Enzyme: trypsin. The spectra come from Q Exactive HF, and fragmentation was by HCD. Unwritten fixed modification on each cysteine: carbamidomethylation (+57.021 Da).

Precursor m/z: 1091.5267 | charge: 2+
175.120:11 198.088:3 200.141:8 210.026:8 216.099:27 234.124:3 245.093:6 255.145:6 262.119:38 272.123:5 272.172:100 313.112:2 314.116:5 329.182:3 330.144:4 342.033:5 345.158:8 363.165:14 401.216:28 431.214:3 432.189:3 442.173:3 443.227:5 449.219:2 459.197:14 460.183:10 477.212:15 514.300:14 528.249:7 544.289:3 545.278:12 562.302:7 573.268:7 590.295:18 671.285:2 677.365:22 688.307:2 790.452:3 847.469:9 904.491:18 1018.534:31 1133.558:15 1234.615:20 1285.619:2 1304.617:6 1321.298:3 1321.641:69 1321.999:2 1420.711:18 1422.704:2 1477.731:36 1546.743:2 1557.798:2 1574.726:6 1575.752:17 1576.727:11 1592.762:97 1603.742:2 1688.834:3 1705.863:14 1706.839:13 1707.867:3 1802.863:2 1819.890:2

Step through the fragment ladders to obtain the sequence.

Converting the precursor at m/z 1091.5267 (2+) to neutral mass gives 2181.039 Da.

y fragments, read from the C-terminus, starting with one water and one proton (19.018):
y1 175.120: +156.102 = R
y2 272.172: +97.052 = P
y3 401.216: +129.044 = E
y4 514.300: +113.084 = L/I
y5 677.365: +163.065 = Y
y6 790.452: +113.087 = L/I
y7 847.469: +57.017 = G
y8 904.491: +57.022 = G
y9 1018.534: +114.043 = N
y10 1133.558: +115.024 = D
y11 1234.615: +101.057 = T
y12 1321.641: +87.026 = S
y13 1420.711: +99.070 = V
y14 1477.731: +57.020 = G
y15 1592.762: +115.031 = perhaps D
y17 1819.890: +227.128 = possibly A + R, or L/I + N, or Q + V
Whole peptide (MH+) minus the last y ion: 362.16 = a gap of unknown composition

b series from the N-terminal end, starting value H+ (1.007):
b2 262.119: +261.112 = possibly F + N
b3 363.165: +101.046 = T
b4 477.212: +114.047 = N
b5 590.295: +113.083 = L/I

Partial sequence: (261.112 Da)TNL(115.031 Da)GVSTDNGGLYLEPR. L is written for L/I.

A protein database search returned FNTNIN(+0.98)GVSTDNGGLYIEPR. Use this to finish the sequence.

FN accounts for the 261.112 gap (calc. 261.111).
N(+0.98) accounts for the 115.031 gap (calc. 115.027).
The peptide's calculated mass is 2181.034 Da.

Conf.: almost certain
Interpreted peaks: y_1 = 175.12, internal NT-H2O = 198.09, internal NT = 216.10, a_2 = 234.12, b_2-NH3 = 245.09, y_2-NH3 = 255.15, b_2 = 262.12, internal N(+0.98)GV = 272.12, y_2 = 272.17, internal TNI = 329.18, internal NTN = 330.14, b_3-H2O = 345.16, b_3 = 363.17, y_3 = 401.22, internal NTNI = 443.23, a_4 = 449.22, b_4-H2O = 459.20, b_4-NH3 = 460.18, b_4 = 477.21, y_4 = 514.30, a_5 = 562.30, b_5-NH3 = 573.27, b_5 = 590.30, y_5 = 677.37, y_6 = 790.45, y_7 = 847.47, y_8 = 904.49, y_9 = 1018.53, y_10 = 1133.56, y_11 = 1234.62, y_12-NH3 = 1304.62, y_12 = 1321.64, y_13 = 1420.71, y_14 = 1477.73, y_15 = 1592.76, y_17-NH3 = 1802.86, y_17 = 1819.89